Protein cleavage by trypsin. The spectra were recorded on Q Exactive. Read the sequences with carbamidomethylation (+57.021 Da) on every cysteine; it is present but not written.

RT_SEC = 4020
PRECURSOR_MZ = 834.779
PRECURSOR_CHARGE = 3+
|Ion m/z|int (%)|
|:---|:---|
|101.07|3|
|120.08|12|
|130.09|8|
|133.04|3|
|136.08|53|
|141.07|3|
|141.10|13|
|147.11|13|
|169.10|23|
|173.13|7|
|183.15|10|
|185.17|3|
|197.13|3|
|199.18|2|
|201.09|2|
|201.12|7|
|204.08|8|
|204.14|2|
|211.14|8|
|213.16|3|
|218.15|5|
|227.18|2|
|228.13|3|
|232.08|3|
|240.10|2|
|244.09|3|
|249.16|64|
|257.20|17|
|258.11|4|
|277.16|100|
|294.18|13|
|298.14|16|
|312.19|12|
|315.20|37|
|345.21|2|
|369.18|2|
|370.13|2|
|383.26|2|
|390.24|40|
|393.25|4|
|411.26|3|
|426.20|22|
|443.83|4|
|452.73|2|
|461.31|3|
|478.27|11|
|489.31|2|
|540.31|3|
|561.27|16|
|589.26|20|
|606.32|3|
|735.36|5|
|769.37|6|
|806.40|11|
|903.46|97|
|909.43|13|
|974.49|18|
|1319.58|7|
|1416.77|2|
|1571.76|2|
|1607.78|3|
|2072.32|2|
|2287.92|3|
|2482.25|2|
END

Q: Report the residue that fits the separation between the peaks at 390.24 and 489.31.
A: The distance between the peaks is 99.07, which fits the residue mass of valine (V), 99.07.

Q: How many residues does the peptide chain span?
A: 23 amino acid residues.

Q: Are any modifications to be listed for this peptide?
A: No, there is none to report.

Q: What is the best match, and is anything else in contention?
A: YLIVPLTVENDGTLAPAEQYPAK
Match confidence: 0.99

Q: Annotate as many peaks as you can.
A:
101.07	imm(Q)
130.09	y1-NH3
136.08	imm(Y)
141.10	internal-AP-CO
147.11	y1
169.10	internal-AP
183.15	internal-PL-CO
185.17	internal-IV-CO
197.13	internal-VP
199.18	internal-LI-CO
201.09	internal-AE
201.12	y2-NH3
211.14	internal-PL
213.16	internal-IV
218.15	y2
227.18	internal-LI
240.10	internal-EQ-H2O
244.09	internal-EN
249.16	a2
258.11	internal-EQ
277.16	b2
294.18	internal-PLT-H2O
298.14	internal-PAE
312.19	internal-PLT
315.20	y3
390.24	b3
411.26	internal-VPLT
426.20	internal-PAEQ
461.31	a4
478.27	y4
489.31	b4
540.31	internal-PLTVE
589.26	internal-PAEQY
606.32	y5
735.36	y6
806.40	y7
903.46	y8
974.49	y9

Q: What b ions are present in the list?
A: b2, b3 and b4.

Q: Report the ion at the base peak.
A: The peak at m/z 277.16 comes from b2, that is, the first 2 residues (YL), charge 1+.